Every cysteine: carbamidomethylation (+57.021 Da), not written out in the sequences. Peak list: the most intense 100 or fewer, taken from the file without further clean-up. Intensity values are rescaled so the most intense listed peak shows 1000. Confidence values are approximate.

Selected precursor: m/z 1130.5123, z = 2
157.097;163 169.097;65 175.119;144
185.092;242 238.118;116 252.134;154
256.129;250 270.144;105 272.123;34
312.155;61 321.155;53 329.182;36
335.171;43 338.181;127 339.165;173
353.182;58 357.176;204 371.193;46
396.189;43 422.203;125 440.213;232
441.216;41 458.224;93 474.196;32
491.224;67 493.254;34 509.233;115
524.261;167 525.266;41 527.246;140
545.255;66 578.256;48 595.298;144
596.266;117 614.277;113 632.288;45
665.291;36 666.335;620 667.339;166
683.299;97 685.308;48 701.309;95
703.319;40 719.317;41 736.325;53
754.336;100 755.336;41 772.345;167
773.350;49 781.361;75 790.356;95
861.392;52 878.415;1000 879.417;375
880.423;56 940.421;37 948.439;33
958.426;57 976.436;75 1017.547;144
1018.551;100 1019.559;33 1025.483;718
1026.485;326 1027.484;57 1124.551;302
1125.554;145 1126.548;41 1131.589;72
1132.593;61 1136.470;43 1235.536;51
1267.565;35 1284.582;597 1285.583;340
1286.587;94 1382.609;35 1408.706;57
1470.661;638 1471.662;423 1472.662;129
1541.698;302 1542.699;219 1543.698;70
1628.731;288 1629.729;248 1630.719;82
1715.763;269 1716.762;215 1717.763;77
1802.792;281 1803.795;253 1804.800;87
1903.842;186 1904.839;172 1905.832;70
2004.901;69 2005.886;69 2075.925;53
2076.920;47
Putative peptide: SPATTSSSAWCVFPDAAWYR (confidence 99%)
Elemental formula: C102H142N26O31S
Mass error: +2.0 ppm
Intensity explained: 88%
Protein: Uncharacterized protein (LtaPh_1612200, A0A640KCQ4)
Residues: 577-596
Species: Leishmania tarentolae
Stretches of unproven order: S1-P2
Ions assigned: 175.119 y1; 338.181 y2; 524.261 y3; 595.298 y4; 666.335 y5; 781.361 y6; 878.415 y7; 1025.483 y8; 1124.551 y9; 1284.582 y10; 1470.661 y11; 1541.698 y12; 1628.731 y13; 1715.763 y14; 1802.792 y15; 1903.842 y16; 2004.901 y17; 2075.925 y18; 185.092 b2; 256.129 b3; 357.176 b4; 458.224 b5; 545.255 b6; 632.288 b7; 719.317 b8; 790.356 b9; 976.436 b10; 1136.470 b11; 1235.536 b12; 1382.609 b13; 321.155 y2-NH3; 861.392 y7-NH3; 1267.565 y10-NH3; 238.118 b3-H2O; 339.165 b4-H2O; 440.213 b5-H2O; 527.246 b6-H2O; 614.277 b7-H2O; 701.309 b8-H2O; 772.345 b9-H2O; 958.426 b10-H2O; 157.097 a2; 329.182 a4; 948.439 a10; 169.097 int. PA; 252.134 int. PAT-H2O; 270.144 int. PAT; 371.193 int. PATT; 441.216 b5-H2O iso1; 525.266 y3 iso1; 667.339 y5 iso1; 773.350 b9-H2O iso1; 879.417 y7 iso1; 880.423 y7 iso2; 1026.485 y8 iso1; 1027.484 y8 iso2; 1125.554 y9 iso1; 1126.548 y9 iso2; 1285.583 y10 iso1; 1286.587 y10 iso2; 1471.662 y11 iso1; 1472.662 y11 iso2; 1542.699 y12 iso1; 1543.698 y12 iso2; 1629.729 y13 iso1; 1630.719 y13 iso2; 1716.762 y14 iso1; 1717.763 y14 iso2; 1803.795 y15 iso1; 1804.800 y15 iso2; 1904.839 y16 iso1; 1905.832 y16 iso2; 2076.920 y18 iso1

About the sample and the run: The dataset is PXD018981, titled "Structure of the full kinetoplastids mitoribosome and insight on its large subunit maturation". The study's record names Leishmania tarentolae and Trypanosoma cruzi cruzi. Cleavage enzyme: trypsin. For these measurements the instrument was Q Exactive and fragmentation was done by HCD.